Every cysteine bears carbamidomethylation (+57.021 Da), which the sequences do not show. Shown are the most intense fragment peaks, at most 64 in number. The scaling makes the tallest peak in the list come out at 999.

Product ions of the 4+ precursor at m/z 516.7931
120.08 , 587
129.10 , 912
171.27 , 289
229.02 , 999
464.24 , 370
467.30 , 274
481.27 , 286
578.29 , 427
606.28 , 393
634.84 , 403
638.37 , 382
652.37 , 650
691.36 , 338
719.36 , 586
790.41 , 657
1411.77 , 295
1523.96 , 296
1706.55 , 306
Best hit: KKLNQALLDLHALGSARTD, 90%
Modifications: none
Bond coverage: 8 of 18
Protein match: Ferritin light chain (FTL, P02792)
Residues: 105-123
Organism: Homo sapiens
Neutral mass: 2063.143 Da
Cleavage: one end was not made by the enzyme
Residues the ladder does not order: L3-A6, D9-L10, G14-D19
Marked peaks:
y_6 606.28
y_7 719.36
y_8 790.41
y_9^2 464.24
y_11^2 578.29
y_12^2 634.84
y_13^2 691.36
b_2^2 129.10
b_4-NH3 467.30

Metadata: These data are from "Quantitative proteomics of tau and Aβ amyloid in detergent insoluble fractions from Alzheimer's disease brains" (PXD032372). Sample organism: Homo sapiens. The sample: material: frontal cortex; clinical group: Alzheimer's disease. Digestion enzyme: Lys-N. How were the spectra acquired? On Orbitrap Eclipse, using HCD.